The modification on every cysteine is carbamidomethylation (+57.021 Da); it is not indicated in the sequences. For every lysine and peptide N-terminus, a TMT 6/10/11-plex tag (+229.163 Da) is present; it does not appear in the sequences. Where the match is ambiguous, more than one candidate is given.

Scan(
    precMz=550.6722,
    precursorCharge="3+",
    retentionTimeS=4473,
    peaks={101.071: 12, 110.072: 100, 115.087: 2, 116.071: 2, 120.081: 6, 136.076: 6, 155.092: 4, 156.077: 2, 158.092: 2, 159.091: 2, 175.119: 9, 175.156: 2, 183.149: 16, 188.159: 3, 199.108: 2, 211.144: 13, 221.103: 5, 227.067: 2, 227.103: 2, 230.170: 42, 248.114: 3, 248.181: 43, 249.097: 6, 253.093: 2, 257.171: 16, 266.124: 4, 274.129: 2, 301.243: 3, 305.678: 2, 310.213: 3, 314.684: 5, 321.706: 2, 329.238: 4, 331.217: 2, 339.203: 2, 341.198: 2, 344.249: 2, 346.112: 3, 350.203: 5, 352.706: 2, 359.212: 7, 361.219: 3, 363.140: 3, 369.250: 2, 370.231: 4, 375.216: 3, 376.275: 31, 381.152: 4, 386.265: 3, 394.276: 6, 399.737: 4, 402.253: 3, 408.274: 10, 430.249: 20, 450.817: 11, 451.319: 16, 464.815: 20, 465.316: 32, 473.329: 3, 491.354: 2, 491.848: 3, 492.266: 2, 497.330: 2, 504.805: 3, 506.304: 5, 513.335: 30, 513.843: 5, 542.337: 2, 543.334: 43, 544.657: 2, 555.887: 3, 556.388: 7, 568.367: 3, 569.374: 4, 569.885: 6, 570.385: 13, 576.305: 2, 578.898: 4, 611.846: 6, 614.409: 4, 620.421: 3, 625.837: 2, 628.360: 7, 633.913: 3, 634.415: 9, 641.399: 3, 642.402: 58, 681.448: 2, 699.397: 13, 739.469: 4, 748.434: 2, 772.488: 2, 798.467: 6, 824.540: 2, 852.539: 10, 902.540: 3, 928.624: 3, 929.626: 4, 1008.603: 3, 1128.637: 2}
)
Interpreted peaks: y1+ +K (376.275); y2+ +H (513.335); y2++ (257.171); y3+ +D (628.360); y3++ (314.684); y4+ +A (699.397); y4++ (350.203); y5+ +V (798.467); y5++ (399.737); y7+ +PL (1008.603); y7++ (504.805); b1+ +E (359.212); b2+ +A (430.249); b3+ +L (543.334); b4+ +V (642.402); b6+ +PL (852.539); y3-H2O++ (305.678); y4-H2O++ (341.198); a1+ (331.217); a2+ (402.253); a4+ (614.409); a6+ (824.540); int. PL-CO (183.149); int. PL (211.144); int. DH (253.093); int. LVP (310.213); imm H (110.072); intact tag (230.170)
Putative peptide: EALVPLVADHK (99%)
Mods: only the fixed ones | Stretches of unproven order: P5-L6

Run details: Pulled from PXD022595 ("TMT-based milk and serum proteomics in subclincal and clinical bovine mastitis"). The biological source of the sample is Bos taurus. Proteins were subjected to digestion with trypsin. Spectrometer: Q Exactive.